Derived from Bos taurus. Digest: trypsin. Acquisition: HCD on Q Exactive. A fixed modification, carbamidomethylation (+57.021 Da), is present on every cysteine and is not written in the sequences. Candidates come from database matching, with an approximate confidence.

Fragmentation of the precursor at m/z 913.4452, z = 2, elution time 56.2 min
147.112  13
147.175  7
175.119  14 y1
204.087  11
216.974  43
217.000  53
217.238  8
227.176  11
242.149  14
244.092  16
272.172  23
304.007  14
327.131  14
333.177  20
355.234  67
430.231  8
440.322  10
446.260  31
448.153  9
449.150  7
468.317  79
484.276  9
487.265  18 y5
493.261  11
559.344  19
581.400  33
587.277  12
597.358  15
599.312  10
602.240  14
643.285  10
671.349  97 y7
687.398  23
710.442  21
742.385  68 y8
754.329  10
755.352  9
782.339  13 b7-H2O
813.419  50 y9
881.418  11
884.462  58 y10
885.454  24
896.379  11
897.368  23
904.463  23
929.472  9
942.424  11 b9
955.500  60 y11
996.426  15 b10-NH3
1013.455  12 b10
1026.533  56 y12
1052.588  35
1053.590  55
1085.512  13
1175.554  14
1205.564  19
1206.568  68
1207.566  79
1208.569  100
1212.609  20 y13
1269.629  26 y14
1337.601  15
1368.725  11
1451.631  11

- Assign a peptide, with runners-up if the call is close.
  ALQDEGWAAAAAPSPGSAR
Conf.: 99%

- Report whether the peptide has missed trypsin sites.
  Zero missed sites.

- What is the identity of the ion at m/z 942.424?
  The peak at m/z 942.424 comes from b9, that is, the first 9 residues (ALQDEGWAA), charge 1+.

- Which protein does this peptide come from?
  CDC42 effector protein 4 (CDC42EP4, A0A3Q1LHS7), residues 269 to 287.

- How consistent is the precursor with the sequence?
  Expected m/z 913.4450; deviation +0.2 ppm.